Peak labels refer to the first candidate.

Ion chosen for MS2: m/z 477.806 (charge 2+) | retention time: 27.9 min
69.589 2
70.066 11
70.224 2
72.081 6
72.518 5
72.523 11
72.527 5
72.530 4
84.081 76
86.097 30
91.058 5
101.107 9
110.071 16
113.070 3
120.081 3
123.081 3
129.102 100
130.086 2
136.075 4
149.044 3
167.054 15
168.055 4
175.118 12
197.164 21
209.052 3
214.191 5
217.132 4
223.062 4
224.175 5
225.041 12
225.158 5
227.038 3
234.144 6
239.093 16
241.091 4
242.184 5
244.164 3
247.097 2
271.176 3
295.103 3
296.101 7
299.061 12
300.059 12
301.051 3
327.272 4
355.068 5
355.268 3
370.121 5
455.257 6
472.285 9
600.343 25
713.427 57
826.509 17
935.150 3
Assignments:
| m/z | ion |
|---|---|
| 175.118 | y1 +R |
| 472.285 | y4 +PSL |
| 600.343 | y6 +GA |
| 713.427 | y7 +L |
| 826.509 | y8 +I |
| 242.184 | b2 +KI |
| 355.268 | b3 +L |
| 271.176 | y2-NH3 |
| 455.257 | y4-NH3 |
| 224.175 | b2-H2O |
| 225.158 | b2-NH3 |
| 101.107 | a1 |
| 214.191 | a2 |
| 327.272 | a3 |
| 70.066 | P immonium |
| 84.081 | K-NH3 immonium |
| 86.097 | L/I immonium |
ID: KILGAPSLR - 99%
Molecular formula: C43H79N13O11; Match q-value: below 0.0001; Organism: Nitrospira moscoviensis; Measured neutral mass: 953.597 Da; Stretches of unproven order: G4-A5, P6-L8

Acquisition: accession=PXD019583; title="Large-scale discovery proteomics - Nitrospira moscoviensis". Species sampled: Nitrospira moscoviensis. Sample conditions: run type: fraction series; strain: M-1; genome: NZ_CP011801.1; material: cells; medium: NOB mineral salts medium with nitrite; setting: membrane bioreactor, steady state; extract: soluble protein fraction, high pH reversed-phase fractionated; fraction: high pH fraction 6. Proteolytic enzyme: trypsin. Instrument: Q Exactive.